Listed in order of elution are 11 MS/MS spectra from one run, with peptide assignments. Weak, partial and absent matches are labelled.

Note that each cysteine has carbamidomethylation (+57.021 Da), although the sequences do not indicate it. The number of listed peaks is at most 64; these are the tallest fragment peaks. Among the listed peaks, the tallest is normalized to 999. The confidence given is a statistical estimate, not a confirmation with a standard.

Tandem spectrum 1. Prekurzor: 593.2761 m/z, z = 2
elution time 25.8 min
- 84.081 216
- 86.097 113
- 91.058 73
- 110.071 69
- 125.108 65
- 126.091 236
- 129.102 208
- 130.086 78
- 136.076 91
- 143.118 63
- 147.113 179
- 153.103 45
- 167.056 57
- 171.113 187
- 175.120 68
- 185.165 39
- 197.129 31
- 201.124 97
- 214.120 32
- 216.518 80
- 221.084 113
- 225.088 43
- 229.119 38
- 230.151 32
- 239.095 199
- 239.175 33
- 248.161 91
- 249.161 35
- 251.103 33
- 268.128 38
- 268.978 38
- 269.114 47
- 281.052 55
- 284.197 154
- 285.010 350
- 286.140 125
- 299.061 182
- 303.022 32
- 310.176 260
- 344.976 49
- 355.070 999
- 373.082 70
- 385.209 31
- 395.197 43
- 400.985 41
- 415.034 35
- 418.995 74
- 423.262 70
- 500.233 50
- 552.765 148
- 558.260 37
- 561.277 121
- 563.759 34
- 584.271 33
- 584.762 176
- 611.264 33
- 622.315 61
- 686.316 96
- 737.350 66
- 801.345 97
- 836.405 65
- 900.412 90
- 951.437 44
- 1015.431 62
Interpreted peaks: y1 +K at 147.113, y2 +T at 248.161, y3 +M[+15.9949] at 395.197, y4 +Y at 558.260, y6 +GA at 686.316, y7 +D at 801.345, y8 +V at 900.412, y9 +D at 1015.431, b1 +[+42.0106]-K at 171.113, b2 +D at 286.140, b3 +V at 385.209, b4 +D at 500.233, y1-H2O at 129.102, y1-NH3 at 130.086, y2-H2O at 230.151, y6-CH4SO at 622.315, y7-CH4SO at 737.350, y9-CH4SO at 951.437, b2-H2O at 268.128, b2-NH3 at 269.114, b6-NH3 at 611.264, a1 at 143.118, parent-CH4SO++ at 561.277, parent-H2O++ at 584.271, parent-NH3++ at 584.762, K-NH3 immonium at 84.081, Y immonium at 136.076
Likeliest peptide: [+42.0106]-KDVDGAYM[+15.9949]TK
Estimated confidence: fairly confident
Calculated monoisotopic mass: 1184.5383 Da
Mass error: -0.6 ppm
Protein's organism: Homo sapiens

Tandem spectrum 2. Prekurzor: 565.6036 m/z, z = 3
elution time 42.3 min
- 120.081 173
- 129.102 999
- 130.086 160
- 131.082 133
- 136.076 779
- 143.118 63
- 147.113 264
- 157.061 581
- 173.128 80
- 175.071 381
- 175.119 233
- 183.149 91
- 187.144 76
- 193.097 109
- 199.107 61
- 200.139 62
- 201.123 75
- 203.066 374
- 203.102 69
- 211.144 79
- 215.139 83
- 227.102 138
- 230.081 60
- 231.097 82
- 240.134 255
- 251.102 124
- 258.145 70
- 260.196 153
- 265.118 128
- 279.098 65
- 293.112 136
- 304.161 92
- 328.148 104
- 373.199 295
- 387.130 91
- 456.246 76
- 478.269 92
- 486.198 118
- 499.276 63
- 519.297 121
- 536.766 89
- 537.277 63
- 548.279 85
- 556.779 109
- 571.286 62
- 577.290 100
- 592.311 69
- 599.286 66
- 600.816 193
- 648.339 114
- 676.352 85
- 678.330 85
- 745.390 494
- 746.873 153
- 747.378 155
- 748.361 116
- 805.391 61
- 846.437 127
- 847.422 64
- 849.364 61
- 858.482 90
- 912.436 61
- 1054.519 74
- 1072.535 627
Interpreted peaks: y1 +K at 147.113, y2 +L at 260.196, y4 +CV at 519.297, y5 +E at 648.339, y6 +P at 745.390, y6++ at 373.199, y7 +T at 846.437, y9 +PE at 1072.535, y9++ at 536.766, y10++ +K at 600.816, y12++ +YE at 746.873, b2 +SD at 203.066, b7 at 849.364, y1-H2O at 129.102, y1-NH3 at 130.086, y9-H2O at 1054.519, y10-NH3++ at 592.311, a2 at 175.071, internal TP at 199.107, internal ET-CO at 203.102, internal PE at 227.102, internal ET at 231.097, internal EK-H2O at 240.134, internal DY-CO at 251.102, internal EK at 258.145, internal YE-CO at 265.118, internal DY at 279.098, internal YE at 293.112, internal PET at 328.148, internal PEC at 387.130, internal KPET at 456.246, internal PECV at 486.198, internal PECVL at 599.286, Y immonium at 136.076, y12++ iso1 at 747.378
Likeliest peptide: SDYEKPETPECVLK
Estimated confidence: confident
Calculated monoisotopic mass: 1693.7869 Da
Mass error: +1.2 ppm

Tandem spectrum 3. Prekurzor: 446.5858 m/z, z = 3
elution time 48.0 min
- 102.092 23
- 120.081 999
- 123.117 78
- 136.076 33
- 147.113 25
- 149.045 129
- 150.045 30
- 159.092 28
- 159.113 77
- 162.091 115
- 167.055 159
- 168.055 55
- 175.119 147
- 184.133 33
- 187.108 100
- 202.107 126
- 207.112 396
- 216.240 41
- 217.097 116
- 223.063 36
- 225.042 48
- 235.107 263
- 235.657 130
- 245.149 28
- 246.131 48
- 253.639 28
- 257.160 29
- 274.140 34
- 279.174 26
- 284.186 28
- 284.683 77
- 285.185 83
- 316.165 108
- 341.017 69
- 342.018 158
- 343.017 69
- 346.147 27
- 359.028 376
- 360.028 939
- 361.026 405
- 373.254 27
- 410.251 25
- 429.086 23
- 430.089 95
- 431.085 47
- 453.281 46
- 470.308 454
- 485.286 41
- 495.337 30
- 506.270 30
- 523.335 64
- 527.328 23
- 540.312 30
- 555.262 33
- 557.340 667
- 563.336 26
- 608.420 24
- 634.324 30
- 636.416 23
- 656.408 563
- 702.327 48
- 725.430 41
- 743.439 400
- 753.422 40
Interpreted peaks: nothing assigned
Likeliest peptide: none found

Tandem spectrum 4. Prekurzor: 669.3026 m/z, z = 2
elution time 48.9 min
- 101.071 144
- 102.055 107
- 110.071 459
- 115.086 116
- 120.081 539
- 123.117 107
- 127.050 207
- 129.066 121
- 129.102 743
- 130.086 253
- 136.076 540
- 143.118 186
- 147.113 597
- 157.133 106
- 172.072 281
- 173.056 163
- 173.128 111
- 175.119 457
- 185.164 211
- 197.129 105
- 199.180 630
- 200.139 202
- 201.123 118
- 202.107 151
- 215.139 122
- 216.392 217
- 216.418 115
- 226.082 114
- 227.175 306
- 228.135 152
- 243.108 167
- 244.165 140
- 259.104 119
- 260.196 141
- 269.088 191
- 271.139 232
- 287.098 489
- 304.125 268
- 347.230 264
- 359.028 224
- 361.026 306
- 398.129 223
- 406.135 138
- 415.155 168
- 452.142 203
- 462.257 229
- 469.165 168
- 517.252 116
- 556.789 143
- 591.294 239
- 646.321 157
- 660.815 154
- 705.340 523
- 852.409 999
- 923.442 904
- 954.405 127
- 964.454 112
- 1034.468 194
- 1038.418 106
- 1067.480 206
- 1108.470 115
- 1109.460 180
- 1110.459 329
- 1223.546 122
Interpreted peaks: y1 +K at 147.113, y2 +L at 260.196, y3 +S at 347.230, y4 +D at 462.257, y5 +E at 591.294, y6 +N at 705.340, y7 +F at 852.409, y8 +A at 923.442, b2 +N[+0.9840]G at 173.056, b3 +N at 287.098, b4 +Q at 415.155, y1-H2O at 129.102, y1-NH3 at 130.086, y9-NH3 at 1034.468, y9-H2O++ at 517.252, b3-H2O at 269.088, b4-NH3 at 398.129, b5-NH3 at 469.165, a3 at 259.104, internal GN at 172.072, internal SL-CO at 173.128, internal SL at 201.123, internal NQ at 243.108, Q immonium at 101.071, E immonium at 102.055, F immonium at 120.081
Likeliest peptide: N[+0.9840]GNQAFNEDSLK
Estimated confidence: tentative
Competing matches: NGN[+0.9840]QAFNEDSLK - tentative
Protein's organism: Mus musculus

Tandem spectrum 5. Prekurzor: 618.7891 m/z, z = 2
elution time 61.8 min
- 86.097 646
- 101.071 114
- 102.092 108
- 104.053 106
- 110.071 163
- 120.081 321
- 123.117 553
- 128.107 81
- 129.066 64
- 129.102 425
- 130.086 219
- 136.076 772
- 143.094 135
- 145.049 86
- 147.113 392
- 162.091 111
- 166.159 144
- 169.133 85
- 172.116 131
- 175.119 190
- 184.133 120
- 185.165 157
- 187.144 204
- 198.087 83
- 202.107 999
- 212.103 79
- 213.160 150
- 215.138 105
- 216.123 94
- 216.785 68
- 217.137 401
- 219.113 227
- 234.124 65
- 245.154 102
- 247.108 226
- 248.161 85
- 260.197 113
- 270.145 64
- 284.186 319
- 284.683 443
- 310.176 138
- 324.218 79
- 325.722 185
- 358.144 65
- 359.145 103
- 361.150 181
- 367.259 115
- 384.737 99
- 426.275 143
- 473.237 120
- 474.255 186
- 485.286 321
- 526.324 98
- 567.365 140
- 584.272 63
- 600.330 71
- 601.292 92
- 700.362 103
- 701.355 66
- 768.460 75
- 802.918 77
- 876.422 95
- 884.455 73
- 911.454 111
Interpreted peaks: y1 +K at 147.113, y2 +Y at 310.176, y3 +Y at 473.237, y4 +Q at 601.292, y6 +FQ at 876.422, b2 +[+26.0157]-YG at 247.108, b3 +N at 361.150, y1-H2O at 129.102, y1-NH3 at 130.086, y4-NH3 at 584.272, a1 at 162.091, a2 at 219.113, Q immonium at 101.071, F immonium at 120.081, Y immonium at 136.076
Likeliest peptide: [+26.0157]-YGNFQQYYK
Estimated confidence: fairly confident
Calculated monoisotopic mass: 1235.5611 Da
Mass error: +2.0 ppm

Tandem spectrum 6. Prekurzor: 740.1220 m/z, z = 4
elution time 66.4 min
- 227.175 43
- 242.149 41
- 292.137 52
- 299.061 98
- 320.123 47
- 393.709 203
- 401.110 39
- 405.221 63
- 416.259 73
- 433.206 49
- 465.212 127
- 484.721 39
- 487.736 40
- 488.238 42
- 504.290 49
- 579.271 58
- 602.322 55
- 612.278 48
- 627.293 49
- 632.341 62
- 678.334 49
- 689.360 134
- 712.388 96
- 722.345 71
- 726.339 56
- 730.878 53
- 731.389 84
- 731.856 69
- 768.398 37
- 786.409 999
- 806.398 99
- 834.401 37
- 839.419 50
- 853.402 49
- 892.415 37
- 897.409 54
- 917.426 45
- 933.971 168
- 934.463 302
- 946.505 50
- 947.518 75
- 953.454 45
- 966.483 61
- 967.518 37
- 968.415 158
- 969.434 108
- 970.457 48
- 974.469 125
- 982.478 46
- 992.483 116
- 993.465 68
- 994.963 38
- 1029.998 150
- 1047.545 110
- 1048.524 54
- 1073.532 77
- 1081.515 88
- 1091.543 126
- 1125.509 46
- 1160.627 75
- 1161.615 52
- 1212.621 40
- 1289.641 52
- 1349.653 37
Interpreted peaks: y3 +QIR at 416.259, y5 +AD at 602.322, y6 +S at 689.360, y7 +P at 786.409, y7++ at 393.709, y12 at 1212.621, y17++ at 933.971, b3 +GPH at 292.137, b4 +L at 405.221, b5 +V at 504.290, b6 +Q at 632.341, b8 +SD at 834.401, b10 +GT at 992.483, b11 +V at 1091.543, b20++ at 1029.998, y7-H2O at 768.398, b10-H2O at 974.469, b10-H2O++ at 487.736, b10-NH3++ at 488.238, b11-H2O at 1073.532, internal QI at 242.149
Likeliest peptide: GPHLVQSDGTVPFW[+15.9949]AHAGNAIPSADQIR
Estimated confidence: doubtful
Competing matches: GPHLVQSDGTVPFWAH[+15.9949]AGNAIPSADQIR - doubtful

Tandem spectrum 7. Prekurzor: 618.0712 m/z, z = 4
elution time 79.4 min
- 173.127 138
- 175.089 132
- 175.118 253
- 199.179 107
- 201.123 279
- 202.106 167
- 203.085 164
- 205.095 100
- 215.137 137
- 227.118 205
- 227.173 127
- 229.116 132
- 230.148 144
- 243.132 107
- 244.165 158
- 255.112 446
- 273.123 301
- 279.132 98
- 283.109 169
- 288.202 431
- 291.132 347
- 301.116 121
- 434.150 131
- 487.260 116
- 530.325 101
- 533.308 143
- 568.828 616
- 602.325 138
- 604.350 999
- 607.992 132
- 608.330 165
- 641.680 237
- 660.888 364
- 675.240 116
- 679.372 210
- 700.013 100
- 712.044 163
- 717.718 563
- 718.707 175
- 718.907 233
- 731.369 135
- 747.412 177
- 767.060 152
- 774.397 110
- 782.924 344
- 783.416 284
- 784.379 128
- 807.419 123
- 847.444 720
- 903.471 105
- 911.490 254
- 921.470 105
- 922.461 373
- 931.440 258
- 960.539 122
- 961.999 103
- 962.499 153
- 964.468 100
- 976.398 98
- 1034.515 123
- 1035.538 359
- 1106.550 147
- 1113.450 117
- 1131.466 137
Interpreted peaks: y1 +R at 175.118, y2 +L at 288.202, y4 +IE at 530.325, y8++ at 533.308, y9++ +A at 568.828, y10++ +A at 604.350, y11++ +L at 660.888, y13++ +ED at 782.924, y14++ +E at 847.444, y15++ +K at 911.490, y15+++ at 607.992, y16+++ +T at 641.680, y17+++ +L at 679.372, y18+++ +D at 717.718, b3 +[+42.0106]-EFD at 434.150, b2-H2O at 301.116, b9-H2O at 1131.466, a2 at 291.132, internal DL-CO at 201.123, internal LT at 215.137, internal DL at 229.116, internal TK at 230.148, internal EI at 243.132, y15+++ iso1 at 608.330
Likeliest peptide: [+42.0106]-EFDLTKEEDLAALRHEIELR
Estimated confidence: leaning

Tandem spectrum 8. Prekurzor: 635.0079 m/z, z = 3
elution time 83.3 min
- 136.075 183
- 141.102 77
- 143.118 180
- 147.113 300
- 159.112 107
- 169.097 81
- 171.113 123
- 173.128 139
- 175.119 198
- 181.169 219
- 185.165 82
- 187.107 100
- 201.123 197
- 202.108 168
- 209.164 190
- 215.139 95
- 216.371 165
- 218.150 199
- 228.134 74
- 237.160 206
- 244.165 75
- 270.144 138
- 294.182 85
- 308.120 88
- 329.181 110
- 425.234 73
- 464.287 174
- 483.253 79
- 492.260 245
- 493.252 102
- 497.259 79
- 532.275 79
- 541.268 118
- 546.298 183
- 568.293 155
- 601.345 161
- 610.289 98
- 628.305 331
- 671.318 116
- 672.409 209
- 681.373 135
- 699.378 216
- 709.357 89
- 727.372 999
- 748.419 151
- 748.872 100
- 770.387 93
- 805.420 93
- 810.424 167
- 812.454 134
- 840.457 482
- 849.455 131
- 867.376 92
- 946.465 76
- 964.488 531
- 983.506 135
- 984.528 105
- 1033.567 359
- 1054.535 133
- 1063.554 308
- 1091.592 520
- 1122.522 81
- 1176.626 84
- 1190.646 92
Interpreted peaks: y1 +K at 147.113, y2 +F at 294.182, y4 +GL at 464.287, y5 +H at 601.345, y6 +F at 748.419, y7 +T at 849.455, y7++ at 425.234, y8 +D at 964.488, y9 +V at 1063.554, y9++ at 532.275, y10 +I at 1176.626, b4 at 541.268, b5 +S at 628.305, b6 +V at 727.372, b7 +I at 840.457, b13++ at 748.872, b14++ +L at 805.420, y8-H2O at 946.465, b5-H2O at 610.289, b6-H2O at 709.357, a6 at 699.378, internal GL-CO at 143.118, internal SV-CO at 159.112, internal SV-H2O at 169.097, internal GL at 171.113, internal SV at 187.107
Likeliest peptide: [+42.0106]-LRNDSVIVDTFHGLFK
Estimated confidence: leaning

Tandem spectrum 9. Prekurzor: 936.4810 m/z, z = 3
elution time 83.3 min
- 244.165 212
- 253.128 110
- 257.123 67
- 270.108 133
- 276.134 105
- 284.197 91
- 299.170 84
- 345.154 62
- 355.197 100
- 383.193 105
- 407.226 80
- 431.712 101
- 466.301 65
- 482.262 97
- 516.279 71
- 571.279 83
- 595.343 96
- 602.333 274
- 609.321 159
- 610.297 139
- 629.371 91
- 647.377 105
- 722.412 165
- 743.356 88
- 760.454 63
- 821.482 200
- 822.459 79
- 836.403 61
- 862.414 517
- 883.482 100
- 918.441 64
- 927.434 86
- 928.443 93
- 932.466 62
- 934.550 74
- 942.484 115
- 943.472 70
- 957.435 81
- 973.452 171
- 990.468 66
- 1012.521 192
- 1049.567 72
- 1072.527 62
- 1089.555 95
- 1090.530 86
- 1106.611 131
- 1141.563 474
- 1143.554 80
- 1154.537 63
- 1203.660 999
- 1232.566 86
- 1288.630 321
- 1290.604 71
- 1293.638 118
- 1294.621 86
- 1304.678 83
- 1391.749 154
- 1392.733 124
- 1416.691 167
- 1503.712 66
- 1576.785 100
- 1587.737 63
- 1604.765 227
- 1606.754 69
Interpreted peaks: y2 +PK at 244.165, y3 +Y at 407.226, y5 +TT at 609.321, y6 +I at 722.412, y7 +V at 821.482, y8 +I at 934.550, y10 +GD at 1106.611, y11 +P at 1203.660, y11++ at 602.333, y13 +ST at 1391.749, b3 +ALN at 299.170, b7 at 883.482, b8 +E at 1012.521, b9 +E at 1141.563, b9++ at 571.279, b10 +F at 1288.630, b11 +Q at 1416.691, b12 +S at 1503.712, b13 +T at 1604.765, b12-H2O++ at 743.356, b13-NH3 at 1587.737, b16-H2O++ at 928.443, internal PGD at 270.108, internal FQ at 276.134, internal PGDI at 383.193, internal PGDIV at 482.262, internal PGDIVI at 595.343
Likeliest peptide: ALNWERIEEFQSTPGDIVITTYPK
Estimated confidence: confident
Calculated monoisotopic mass: 2806.4178 Da
Mass error: +1.2 ppm
Protein's organism: Mus musculus

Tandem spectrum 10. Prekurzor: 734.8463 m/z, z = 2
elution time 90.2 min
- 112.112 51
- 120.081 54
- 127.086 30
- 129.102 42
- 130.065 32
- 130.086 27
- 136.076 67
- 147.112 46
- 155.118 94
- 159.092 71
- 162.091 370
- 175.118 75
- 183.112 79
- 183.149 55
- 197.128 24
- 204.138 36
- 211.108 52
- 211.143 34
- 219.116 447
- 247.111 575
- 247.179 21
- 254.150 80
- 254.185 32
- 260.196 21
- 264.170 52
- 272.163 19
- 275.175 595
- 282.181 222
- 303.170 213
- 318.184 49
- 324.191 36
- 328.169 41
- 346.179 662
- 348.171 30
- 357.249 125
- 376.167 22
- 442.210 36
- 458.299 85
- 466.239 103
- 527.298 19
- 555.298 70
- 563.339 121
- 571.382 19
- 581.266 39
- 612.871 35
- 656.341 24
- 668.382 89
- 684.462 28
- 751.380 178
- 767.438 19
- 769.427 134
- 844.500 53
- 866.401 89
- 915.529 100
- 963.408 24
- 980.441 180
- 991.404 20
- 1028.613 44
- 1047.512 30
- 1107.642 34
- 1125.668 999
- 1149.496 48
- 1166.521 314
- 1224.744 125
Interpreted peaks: y1 +R at 175.118, y3 +QY at 466.239, y4 +D at 581.266, y7 +DGL at 866.401, y8 +N at 980.441, y9 +W at 1166.521, b2 +[+26.0157]-IY at 303.170, y8-NH3 at 963.408, y9-NH3 at 1149.496, a1 at 112.112, a2 at 275.175, Y immonium at 136.076, W immonium at 159.092
Likeliest peptide: [+26.0157]-IYWNDGLDQYR
Estimated confidence: fairly confident
Calculated monoisotopic mass: 1467.6783 Da
Mass error: -0.2 ppm
Protein's organism: Mus musculus

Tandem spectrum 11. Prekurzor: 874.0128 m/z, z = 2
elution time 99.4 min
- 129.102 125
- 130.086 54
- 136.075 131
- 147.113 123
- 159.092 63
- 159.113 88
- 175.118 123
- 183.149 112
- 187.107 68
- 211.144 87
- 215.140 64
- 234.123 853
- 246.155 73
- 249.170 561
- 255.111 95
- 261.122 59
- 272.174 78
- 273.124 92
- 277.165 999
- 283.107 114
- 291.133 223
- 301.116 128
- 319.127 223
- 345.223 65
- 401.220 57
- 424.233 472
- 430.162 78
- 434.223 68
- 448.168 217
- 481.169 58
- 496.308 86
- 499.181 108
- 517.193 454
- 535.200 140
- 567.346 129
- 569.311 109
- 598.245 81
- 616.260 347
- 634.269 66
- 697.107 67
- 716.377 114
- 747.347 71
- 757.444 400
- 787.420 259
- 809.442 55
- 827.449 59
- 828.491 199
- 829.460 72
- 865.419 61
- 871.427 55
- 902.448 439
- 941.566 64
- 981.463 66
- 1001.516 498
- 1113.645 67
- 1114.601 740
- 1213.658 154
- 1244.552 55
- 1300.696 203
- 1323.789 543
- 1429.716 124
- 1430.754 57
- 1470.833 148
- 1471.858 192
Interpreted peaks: y1 +K at 147.113, y4 +SAE at 434.223, y7 +PII at 757.444, y9 +LA at 941.566, y11 +TA at 1113.645, y13 +PI at 1323.789, b2 +[+26.0157]-IH at 277.165, b3 +F at 424.233, b14 at 1471.858, y1-H2O at 129.102, y1-NH3 at 130.086, a2 at 249.170, internal PITAL at 496.308, internal PITALA at 567.346
Likeliest peptide: [+26.0157]-IHFPITALAPIISAEK
Estimated confidence: fairly confident
Calculated monoisotopic mass: 1746.0080 Da
Mass error: +1.7 ppm
Protein's organism: Mus musculus

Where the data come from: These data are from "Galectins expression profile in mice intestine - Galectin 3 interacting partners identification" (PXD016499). Sample source (organism): Mus musculus. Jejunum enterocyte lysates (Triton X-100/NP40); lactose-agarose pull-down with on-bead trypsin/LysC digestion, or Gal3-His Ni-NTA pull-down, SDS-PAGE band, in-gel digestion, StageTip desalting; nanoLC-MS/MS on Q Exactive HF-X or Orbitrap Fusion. Experimental condition: strain: C57BL/6; material: jejunum enterocytes. Digestion of the proteins employed trypsin. Ion dissociation was performed by HCD.